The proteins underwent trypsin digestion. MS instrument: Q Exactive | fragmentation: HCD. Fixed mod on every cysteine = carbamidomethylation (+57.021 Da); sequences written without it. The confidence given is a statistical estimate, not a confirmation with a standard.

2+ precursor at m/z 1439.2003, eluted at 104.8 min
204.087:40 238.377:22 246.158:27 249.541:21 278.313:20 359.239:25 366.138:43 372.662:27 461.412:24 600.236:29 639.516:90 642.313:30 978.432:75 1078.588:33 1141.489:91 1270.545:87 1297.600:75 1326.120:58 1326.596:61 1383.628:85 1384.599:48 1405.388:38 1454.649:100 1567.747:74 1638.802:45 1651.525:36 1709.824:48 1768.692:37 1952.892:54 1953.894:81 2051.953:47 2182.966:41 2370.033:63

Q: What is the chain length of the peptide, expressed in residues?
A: 28 amino acid residues.

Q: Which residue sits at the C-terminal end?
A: Arginine (R)

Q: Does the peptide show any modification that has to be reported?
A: No, there is none to report.

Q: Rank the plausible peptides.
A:
  ILGPGAGEMVNEAALALEYGASCEDIAR 99%

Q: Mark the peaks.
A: 246.158 y2; 359.239 y3; 978.432 y9; 1141.489 y10; 1270.545 y11; 1297.600 y25++; 1326.120 y26++; 1383.628 y12; 1454.649 y13; 1567.747 y14; 1638.802 y15; 1709.824 y16; 1952.892 y18; 1953.894 y18 isotope; 2051.953 y19

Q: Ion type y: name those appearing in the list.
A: y2, y3, y9, y10, y11, y12, y13, y14, y15, y16, y18, y19, y25 and y26.

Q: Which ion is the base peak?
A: The peak at m/z 1454.649 comes from y13, that is, the last 13 residues (ALEYGASCEDIAR), charge 1+.